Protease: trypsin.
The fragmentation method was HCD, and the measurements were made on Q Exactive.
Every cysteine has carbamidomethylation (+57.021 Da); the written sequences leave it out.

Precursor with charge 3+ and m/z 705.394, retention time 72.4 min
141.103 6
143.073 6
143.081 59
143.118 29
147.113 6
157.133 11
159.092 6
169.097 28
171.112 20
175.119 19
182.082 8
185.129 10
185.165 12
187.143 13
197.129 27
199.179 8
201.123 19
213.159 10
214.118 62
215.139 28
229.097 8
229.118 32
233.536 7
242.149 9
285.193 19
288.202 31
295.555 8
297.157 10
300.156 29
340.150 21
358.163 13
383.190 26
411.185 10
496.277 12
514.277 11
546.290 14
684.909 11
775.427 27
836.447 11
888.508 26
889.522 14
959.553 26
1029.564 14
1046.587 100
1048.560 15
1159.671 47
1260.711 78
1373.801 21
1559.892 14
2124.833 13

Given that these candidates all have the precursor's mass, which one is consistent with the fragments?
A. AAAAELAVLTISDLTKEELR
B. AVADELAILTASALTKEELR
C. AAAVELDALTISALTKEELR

Candidate C. The counts of b and y ions that match are 7 for A, 9 for B and 13 for C.

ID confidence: 0.99
Ions assigned:
mz,ion
143.081,b2+
143.118,internal AV-CO
157.133,internal AL-CO
171.112,internal AV
175.119,y1+
185.129,internal AL
187.143,internal LT-CO
197.129,internal LT-H2O
201.123,internal IS
214.118,b3+
215.139,internal LT
229.118,internal VE
242.149,internal AAV
288.202,y2+
300.156,internal AVE
340.150,internal ELD-H2O
358.163,internal ELD
546.290,y4+
775.427,y6+
836.447,b9-H2O+
888.508,y7+
959.553,y8+
1029.564,y9-NH3+
1046.587,y9+
1159.671,y10+
1260.711,y11+
1373.801,y12+
1559.892,y14+